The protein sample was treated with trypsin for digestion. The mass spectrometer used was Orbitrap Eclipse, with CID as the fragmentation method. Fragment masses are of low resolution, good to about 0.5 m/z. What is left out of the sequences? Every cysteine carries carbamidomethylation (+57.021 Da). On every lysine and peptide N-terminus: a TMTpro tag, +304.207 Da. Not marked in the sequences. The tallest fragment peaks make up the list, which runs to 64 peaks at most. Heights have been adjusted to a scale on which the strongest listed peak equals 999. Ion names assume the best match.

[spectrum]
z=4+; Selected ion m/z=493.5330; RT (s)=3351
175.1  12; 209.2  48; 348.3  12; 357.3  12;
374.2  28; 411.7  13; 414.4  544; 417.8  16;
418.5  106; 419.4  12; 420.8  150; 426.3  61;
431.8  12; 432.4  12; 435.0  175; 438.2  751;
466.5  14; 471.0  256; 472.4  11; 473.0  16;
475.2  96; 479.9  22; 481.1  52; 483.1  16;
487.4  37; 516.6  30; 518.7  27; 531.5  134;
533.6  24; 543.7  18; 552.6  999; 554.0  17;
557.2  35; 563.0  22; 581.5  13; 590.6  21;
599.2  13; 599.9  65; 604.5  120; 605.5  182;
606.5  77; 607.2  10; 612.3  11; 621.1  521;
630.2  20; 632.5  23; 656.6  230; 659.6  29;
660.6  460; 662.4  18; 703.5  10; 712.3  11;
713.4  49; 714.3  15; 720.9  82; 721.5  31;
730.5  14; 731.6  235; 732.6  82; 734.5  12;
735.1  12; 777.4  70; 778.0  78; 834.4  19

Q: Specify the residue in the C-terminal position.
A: Arginine, symbol R.

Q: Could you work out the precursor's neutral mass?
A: Neutral mass = 4 × (m/z − 1.00728) = 1970.103 Da.

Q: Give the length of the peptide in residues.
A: Peptide length = 14 residues.

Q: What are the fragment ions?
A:
374.2  y3 +AQR
487.4  y4 +I
713.4  y6 +PE
471.0  y8^2+ +AR
552.6  y9^2+ +Y
621.1  y10^2+ +H
414.4  y10^3+
656.6  y11^2+ +A
438.2  y11^3+
720.9  y12^2+ +E
418.5  b1 +L
531.5  b2 +L
660.6  b3 +E
731.6  b4 +A
435.0  b5^2+ +H
516.6  b6^2+ +Y
630.2  b8^2+ +AR
632.5  a3
419.4  b1 isotope
714.3  y6 isotope
732.6  b4 isotope

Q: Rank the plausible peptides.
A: LLEAHYARPEIAQR 99%

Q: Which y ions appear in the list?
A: y3, y4, y6, y8, y9, y10, y11 and y12.

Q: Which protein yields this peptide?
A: Retinol-binding protein 3 (Rbp3, P49194), residues 644 to 657.

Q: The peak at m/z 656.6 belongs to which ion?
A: m/z 656.6 is identified as y11^2+, representing the last 11 residues (AHYARPEIAQR), charge 2+.

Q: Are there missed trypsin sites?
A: No missed cleavages.